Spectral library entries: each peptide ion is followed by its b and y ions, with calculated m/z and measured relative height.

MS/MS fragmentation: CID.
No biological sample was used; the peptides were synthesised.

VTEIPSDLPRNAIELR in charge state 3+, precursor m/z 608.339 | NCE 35
175.119 0.1 [y1+], 201.123 2.4 [b2+],
209.126 0.1 [y3++], 288.203 1.1 [y2+],
301.187 0.1 [y5++], 330.166 4.7 [b3+],
358.208 0.1 [y6++], 417.246 0.2 [y3+],
436.259 0.2 [y7++], 443.250 8.9 [b4+],
484.785 1.7 [y8++], 530.330 0.8 [y4+],
540.303 0.6 [b5+], 541.327 4.7 [y9++],
598.841 3.6 [y10++], 601.367 0.5 [y5+],
627.335 0.1 [b6+], 642.357 1.2 [y11++],
647.344 0.6 [b12++], 690.883 100.0 [y12++],
703.886 0.4 [b13++], 715.410 0.3 [y6+],
742.362 0.8 [b7+], 747.425 16.1 [y13++],
811.947 58.8 [y14++], 824.949 0.4 [b15++],
855.446 0.6 [b8+], 862.471 9.2 [y15++],
871.511 0.1 [y7+], 952.499 0.1 [b9+],
968.564 0.1 [y8+], 1081.648 0.1 [y9+],
1108.600 0.1 [b10+]

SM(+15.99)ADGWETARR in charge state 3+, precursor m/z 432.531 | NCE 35
166.114 0.1 [y2++], 175.119 1.1 [y1+],
235.075 11.4 [b2+], 252.156 2.1 [y4++],
306.112 2.5 [b3+], 316.677 1.3 [y5++],
331.220 0.2 [y2+], 402.257 0.6 [y3+],
409.717 1.4 [y6++], 421.139 15.1 [b4+],
438.228 10.5 [y7++], 495.741 19.5 [y8++],
503.305 0.7 [y4+], 531.260 100.0 [y9++],
561.238 1.2 [b10++], 604.777 5.8 [y10++],
632.347 0.2 [y5+], 664.240 0.1 [b6+],
793.282 0.3 [b7+]

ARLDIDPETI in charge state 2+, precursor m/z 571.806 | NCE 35
228.146 1.5 [b2+], 233.150 11.9 [y2+],
285.174 0.1 [b5++], 341.230 0.7 [b3+],
362.192 0.5 [y3+], 391.214 0.5 [b7++],
456.257 18.1 [b4+], 459.245 32.4 [y4+],
506.259 100.0 [b9++], 536.288 0.8 [y9++],
569.341 0.1 [b5+], 574.272 0.1 [y5+],
684.367 46.2 [b6+], 687.356 0.8 [y6+],
781.420 1.2 [b7+], 802.383 0.3 [y7+],
910.463 27.2 [b8+], 915.467 1.4 [y8+],
1011.511 11.9 [b9+]

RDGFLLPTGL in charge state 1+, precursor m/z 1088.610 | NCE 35
329.157 4.5 [b3+], 387.224 55.2 [y4+],
476.225 23.2 [b4+], 500.308 17.1 [y5+],
589.309 62.5 [b5+], 613.392 2.7 [y6+],
702.393 100.0 [b6+], 760.460 0.4 [y7+],
799.446 8.7 [b7+], 817.482 19.2 [y8+],
900.494 27.1 [b8+], 932.509 3.2 [y9+],
957.515 83.9 [b9+]

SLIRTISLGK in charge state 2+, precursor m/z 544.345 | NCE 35
201.123 7.5 [b2+], 204.134 36.0 [y2+],
259.171 0.1 [y5++], 286.182 0.2 [b5++],
314.207 1.3 [b3+], 317.218 15.5 [y3+],
386.240 3.2 [b7++], 387.745 2.7 [y7++],
404.250 36.0 [y4+], 442.782 1.9 [b8++],
444.287 22.1 [y8++], 470.309 11.6 [b4+],
471.293 3.2 [b9++], 517.334 8.5 [y5+],
571.356 8.4 [b5+], 618.382 11.6 [y6+],
684.440 42.4 [b6+], 771.472 41.9 [b7+],
774.483 14.9 [y7+], 884.556 100.0 [b8+],
887.567 18.6 [y8+], 941.578 74.5 [b9+],
1000.651 0.1 [y9+]

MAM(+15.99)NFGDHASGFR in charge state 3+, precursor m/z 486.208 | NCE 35
175.119 6.2 [y1+], 190.108 1.3 [y3++],
203.085 6.0 [b2+], 269.143 0.2 [y5++],
322.187 0.5 [y2+], 337.672 6.7 [y6++],
350.120 3.3 [b3+], 379.209 1.6 [y3+],
395.186 3.4 [y7++], 423.696 14.1 [y8++],
460.673 3.8 [b8++], 464.163 5.8 [b4+],
466.241 6.6 [y4+], 496.192 0.8 [b9++],
497.230 8.9 [y9++], 537.278 6.9 [y5+],
554.252 33.0 [y10++], 568.218 1.1 [b11++],
611.232 2.3 [b5+], 627.770 100.0 [y11++],
641.753 1.8 [b12++], 663.288 84.6 [y12++],
674.337 1.3 [y6+], 783.280 1.4 [b7+],
789.364 1.0 [y7+], 846.385 1.8 [y8+],
991.376 0.1 [b9+], 993.454 0.3 [y9+],
1107.497 0.3 [y10+], 1135.430 0.1 [b11+]

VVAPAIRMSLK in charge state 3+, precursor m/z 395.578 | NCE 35
147.113 3.9 [y1+], 199.144 19.8 [b2+],
239.638 0.5 [y4++], 260.197 0.5 [y2+],
270.181 2.6 [b3+], 317.689 2.0 [y5++],
347.229 1.2 [y3+], 354.232 1.1 [b7++],
367.234 11.0 [b4+], 374.231 17.7 [y6++],
409.749 0.1 [y7++], 419.752 0.3 [b8++],
438.271 10.2 [b5+], 458.276 9.4 [y8++],
478.269 1.7 [y4+], 493.794 100.0 [y9++],
519.810 2.6 [b10++], 543.329 18.5 [y10++],
551.355 2.3 [b6+], 634.370 4.6 [y5+],
747.455 0.7 [y6+], 818.492 0.1 [y7+]

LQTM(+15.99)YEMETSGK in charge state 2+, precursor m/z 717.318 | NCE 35
204.134 0.3 [y2+], 242.150 13.5 [b2+],
291.166 3.3 [y3+], 326.652 1.2 [y6++],
343.198 3.7 [b3+], 391.173 0.2 [y7++],
392.214 9.0 [y4+], 490.233 4.0 [b4+],
521.257 8.3 [y5+], 546.223 1.2 [y9++],
596.747 17.7 [y10++], 652.297 16.2 [y6+],
653.296 8.0 [b5+], 660.776 7.5 [y11++],
781.340 13.9 [y7+], 782.339 6.0 [b6+],
913.379 3.1 [b7+], 944.403 25.8 [y8+],
1042.422 4.4 [b8+], 1091.438 18.8 [y9+],
1143.470 3.1 [b9+], 1192.486 100.0 [y10+],
1230.502 1.5 [b10+], 1287.523 0.7 [b11+],
1320.545 0.4 [y11+]

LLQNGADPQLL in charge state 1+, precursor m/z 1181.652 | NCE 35
355.234 1.5 [b3+], 373.245 0.3 [y3+],
469.277 8.7 [b4+], 470.297 26.7 [y4+],
526.298 1.4 [b5+], 585.324 7.9 [y5+],
597.336 4.5 [b6+], 656.361 0.8 [y6+],
712.362 78.8 [b7+], 713.383 7.0 [y7+],
809.415 4.7 [b8+], 827.426 11.5 [y8+],
937.474 28.0 [b9+], 955.484 15.3 [y9+],
1050.558 100.0 [b10+], 1068.568 1.2 [y10+]